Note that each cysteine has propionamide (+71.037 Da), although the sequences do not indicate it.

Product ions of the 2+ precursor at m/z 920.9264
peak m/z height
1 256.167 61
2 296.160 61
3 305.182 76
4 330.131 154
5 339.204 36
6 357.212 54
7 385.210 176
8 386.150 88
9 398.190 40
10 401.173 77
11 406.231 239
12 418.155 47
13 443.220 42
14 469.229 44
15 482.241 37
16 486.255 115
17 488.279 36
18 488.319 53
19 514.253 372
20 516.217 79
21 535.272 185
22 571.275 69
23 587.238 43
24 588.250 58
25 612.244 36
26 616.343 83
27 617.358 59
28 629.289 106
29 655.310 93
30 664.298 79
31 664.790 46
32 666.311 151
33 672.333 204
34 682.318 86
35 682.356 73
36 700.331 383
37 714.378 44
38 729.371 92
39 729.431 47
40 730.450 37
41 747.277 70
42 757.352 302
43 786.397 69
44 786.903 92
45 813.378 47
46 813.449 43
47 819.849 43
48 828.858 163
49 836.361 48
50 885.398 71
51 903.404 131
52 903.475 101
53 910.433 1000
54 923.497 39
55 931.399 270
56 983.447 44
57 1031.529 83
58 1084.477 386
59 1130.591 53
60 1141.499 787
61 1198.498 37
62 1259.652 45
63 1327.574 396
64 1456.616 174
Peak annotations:
  256.167 b3
  305.182 y3
  330.131 internal AEE
  357.212 a4
  385.210 b4
  406.231 y4
  418.155 internal WGC
  486.255 a5
  514.253 b5
  535.272 y5
  664.298 y11^2
  666.311 y6
  672.333 a6
  682.318 b6-18
  700.331 b6
  757.352 b7
  813.378 y7
  819.849 y14-18^2
  828.858 y14^2
  885.398 y15^2
  903.404 a8
  910.433 y8
  931.399 b8
  1084.477 y9
  1141.499 y10
  1327.574 y11
  1456.616 y12
Potential peptides:
  ALAEEWGCPFMETSAK, 0.99
PTMs: only the fixed ones | Chemical formula: C81H121N19O26S2 | Calculated monoisotopic mass: 1839.8172 Da | Precursor error: +11.5 ppm | Backbone bonds with an ion: 13 of 15 | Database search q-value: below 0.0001 | Protein's organism: Homo sapiens | Precursor neutral mass: 1839.838 Da

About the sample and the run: This sample is of Homo sapiens origin. The sample: material: cerebral cortex; clinical group: chronic traumatic encephalopathy; extract: sarkosyl-insoluble fraction. Digested with trypsin. What were the spectra measured on? timsTOF Pro.